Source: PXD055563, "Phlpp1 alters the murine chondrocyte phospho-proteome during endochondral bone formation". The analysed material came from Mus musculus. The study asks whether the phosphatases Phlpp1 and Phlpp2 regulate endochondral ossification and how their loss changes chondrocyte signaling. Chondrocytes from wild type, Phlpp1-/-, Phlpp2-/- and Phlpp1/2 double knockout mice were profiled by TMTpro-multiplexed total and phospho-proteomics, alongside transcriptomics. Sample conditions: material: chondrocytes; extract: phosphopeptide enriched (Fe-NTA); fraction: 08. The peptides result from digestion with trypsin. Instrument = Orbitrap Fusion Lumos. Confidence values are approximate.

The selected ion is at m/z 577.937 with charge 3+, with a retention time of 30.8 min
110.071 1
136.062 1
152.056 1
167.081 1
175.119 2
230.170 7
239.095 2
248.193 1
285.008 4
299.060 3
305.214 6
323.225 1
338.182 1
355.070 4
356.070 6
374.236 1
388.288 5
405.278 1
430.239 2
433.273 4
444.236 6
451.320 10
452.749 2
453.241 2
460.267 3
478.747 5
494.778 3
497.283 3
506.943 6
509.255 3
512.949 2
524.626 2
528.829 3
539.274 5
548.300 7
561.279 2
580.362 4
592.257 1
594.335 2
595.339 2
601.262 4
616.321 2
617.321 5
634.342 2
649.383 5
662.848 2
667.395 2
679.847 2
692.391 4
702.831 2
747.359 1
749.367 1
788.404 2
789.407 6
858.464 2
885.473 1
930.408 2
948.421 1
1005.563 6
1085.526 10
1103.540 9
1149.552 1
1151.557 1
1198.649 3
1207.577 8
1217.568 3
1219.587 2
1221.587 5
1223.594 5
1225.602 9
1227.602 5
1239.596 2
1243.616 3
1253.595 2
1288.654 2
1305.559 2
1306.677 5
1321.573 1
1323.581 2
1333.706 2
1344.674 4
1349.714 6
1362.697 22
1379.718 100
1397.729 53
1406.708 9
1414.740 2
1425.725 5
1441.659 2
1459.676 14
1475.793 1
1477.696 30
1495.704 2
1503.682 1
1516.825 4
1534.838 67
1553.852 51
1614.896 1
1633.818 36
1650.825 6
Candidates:
1. (+304.21)-QDS(+79.97)NRS(+79.97)EK(+304.21) - probable
Modified residues: a TMTpro tag on the N-terminus, phosphorylation on S3, phosphorylation on S6 and a TMTpro tag on K8; Chemical formula: C52[13C]14H114N16[15N]4O29P2; Calculated mass: 1730.7887 Da; Bonds covered: 6 of 7; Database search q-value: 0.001; From protein: Protein PRRC2C (Prrc2c, Q3TLH4); Measured neutral mass: 1730.789 Da
Ion assignments: 305.214 = whole tag, 405.278 = a1, 433.273 = b1, 444.236 = b5-H3PO4²⁺, 451.320 = y1, 460.267 = y5-H3PO4²⁺, 509.255 = y5²⁺, 548.300 = b2, 580.362 = y2, 592.257 = b7-H3PO4²⁺, 617.321 = b3-H3PO4, 649.383 = y3-H3PO4, 747.359 = y3